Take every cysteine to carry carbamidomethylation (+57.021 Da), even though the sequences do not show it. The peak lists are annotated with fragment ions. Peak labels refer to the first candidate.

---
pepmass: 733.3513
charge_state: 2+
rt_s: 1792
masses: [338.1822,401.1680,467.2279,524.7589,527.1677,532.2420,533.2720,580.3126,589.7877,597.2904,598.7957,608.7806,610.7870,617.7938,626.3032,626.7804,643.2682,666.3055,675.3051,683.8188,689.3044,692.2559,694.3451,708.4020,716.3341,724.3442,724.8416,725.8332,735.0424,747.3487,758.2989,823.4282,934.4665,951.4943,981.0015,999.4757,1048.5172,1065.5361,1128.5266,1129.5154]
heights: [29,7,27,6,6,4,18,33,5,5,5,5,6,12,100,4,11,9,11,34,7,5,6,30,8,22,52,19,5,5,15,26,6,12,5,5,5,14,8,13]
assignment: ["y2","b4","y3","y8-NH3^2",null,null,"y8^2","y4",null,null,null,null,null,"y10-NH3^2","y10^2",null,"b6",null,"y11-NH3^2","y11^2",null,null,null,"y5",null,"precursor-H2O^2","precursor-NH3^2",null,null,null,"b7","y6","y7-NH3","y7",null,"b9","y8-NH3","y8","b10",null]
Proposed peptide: VDGENQDKIEYR
Probability correct: 99%
PTMs: none | Error: +2.4 ppm | Cleavages seen: 9 of 11 | Peptide ends: one end was not made by the enzyme | Residues whose order the peaks leave open: G3-E4, Y11-R12

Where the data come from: Sample organism: Adineta vaga. Conditions of this sample: material: whole animal soluble protein extract. For digestion, trypsin was used. Which instrument? timsTOF Pro.